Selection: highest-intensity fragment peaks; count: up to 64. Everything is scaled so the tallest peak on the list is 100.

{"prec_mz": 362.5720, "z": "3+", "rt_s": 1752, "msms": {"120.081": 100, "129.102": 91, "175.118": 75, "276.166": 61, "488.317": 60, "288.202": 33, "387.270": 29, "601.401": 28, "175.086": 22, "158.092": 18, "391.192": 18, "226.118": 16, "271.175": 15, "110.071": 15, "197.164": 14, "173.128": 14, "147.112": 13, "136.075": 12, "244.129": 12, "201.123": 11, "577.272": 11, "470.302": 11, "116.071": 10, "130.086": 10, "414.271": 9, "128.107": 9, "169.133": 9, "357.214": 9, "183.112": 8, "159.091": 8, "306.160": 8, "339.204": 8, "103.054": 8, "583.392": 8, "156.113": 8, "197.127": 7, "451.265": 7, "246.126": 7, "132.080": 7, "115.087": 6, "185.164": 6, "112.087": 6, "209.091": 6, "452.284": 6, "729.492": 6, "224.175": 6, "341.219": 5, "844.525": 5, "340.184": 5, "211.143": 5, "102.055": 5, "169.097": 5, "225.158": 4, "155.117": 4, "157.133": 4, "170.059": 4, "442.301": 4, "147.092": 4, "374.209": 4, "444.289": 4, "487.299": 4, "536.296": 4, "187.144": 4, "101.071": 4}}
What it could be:
  KLDKLTVLR - 0.99
Molecular formula: C49H92N14O13
Monoisotopic mass: 1084.6968 Da
Share of listed intensity explained: 36%
Precursor neutral mass: 1084.694 Da
Order taken from the database: K1-L2
Matched peaks:
175.12 y(1) +R
288.20 y(2) +L
387.27 y(3) +V
488.32 y(4) +T
601.40 y(5) +L
729.49 y(6) +K
844.53 y(7) +D
357.21 b(3) +KLD
158.09 y(1)-NH3
271.18 y(2)-NH3
470.30 y(4)-H2O
583.39 y(5)-H2O
224.18 b(2)-H2O
225.16 b(2)-NH3
339.20 b(3)-H2O
340.18 b(3)-NH3
341.22 b(6)-H2O 2+
442.30 KLTV internal
112.09 immonium R-NH3

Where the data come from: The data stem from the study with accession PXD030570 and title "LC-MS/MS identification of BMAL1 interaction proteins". The sample was sourced from Homo sapiens. Digestion enzyme: trypsin. Peptides were fragmented with HCD and the spectra were recorded on Q Exactive.